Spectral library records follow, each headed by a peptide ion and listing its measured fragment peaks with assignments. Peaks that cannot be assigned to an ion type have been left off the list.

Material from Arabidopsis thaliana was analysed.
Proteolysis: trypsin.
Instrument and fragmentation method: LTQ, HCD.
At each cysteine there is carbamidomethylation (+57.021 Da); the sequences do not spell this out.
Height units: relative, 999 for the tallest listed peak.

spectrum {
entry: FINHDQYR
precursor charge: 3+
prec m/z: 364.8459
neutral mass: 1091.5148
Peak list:
(101.071,49) <immonium Q>
(110.071,170) <immonium H>
(120.081,999) <immonium F>
(136.076,227) <immonium Y>
(158.092,54) <y1-NH3>
(175.119,303) <y1>
(233.164,83) <a2>
(359.666,178) <y5++>
(408.174,132) <y6-NH3++>
(416.688,132) <y6++>
(464.716,79) <y7-NH3++>
(466.239,77) <y3>
(473.229,55) <y7++>
(581.263,143) <y4>
(718.323,67) <y5>
}
Chance of being right: 0.99